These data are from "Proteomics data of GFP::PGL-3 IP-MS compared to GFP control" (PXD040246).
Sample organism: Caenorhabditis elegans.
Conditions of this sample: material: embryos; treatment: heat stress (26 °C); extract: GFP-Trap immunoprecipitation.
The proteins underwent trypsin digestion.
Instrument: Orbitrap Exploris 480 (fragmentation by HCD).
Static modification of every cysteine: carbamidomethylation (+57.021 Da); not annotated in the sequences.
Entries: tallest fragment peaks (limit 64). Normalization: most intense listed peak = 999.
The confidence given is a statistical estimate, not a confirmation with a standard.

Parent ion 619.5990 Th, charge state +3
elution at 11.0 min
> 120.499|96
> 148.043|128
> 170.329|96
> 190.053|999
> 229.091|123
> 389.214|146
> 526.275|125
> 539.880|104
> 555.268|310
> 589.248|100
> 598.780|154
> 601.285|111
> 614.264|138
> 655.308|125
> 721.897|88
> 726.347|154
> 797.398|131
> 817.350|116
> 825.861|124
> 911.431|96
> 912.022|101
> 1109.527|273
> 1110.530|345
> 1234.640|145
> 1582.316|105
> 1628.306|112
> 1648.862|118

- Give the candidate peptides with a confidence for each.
  (ac)-M(ox)ENNNSPTNAAEHNQK (firm)

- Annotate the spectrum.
  b1 = 190.05, internal-NN = 229.09, y3 = 389.21, y4 = 526.28, y10²⁺ = 555.27, y11²⁺ = 598.78, y5 = 655.31, y6 = 726.35, y7 = 797.40, y15-NH3²⁺ = 825.86, y8 = 911.43, y10 = 1109.53, y10 isotope = 1110.53

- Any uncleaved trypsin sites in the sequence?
  Zero missed sites.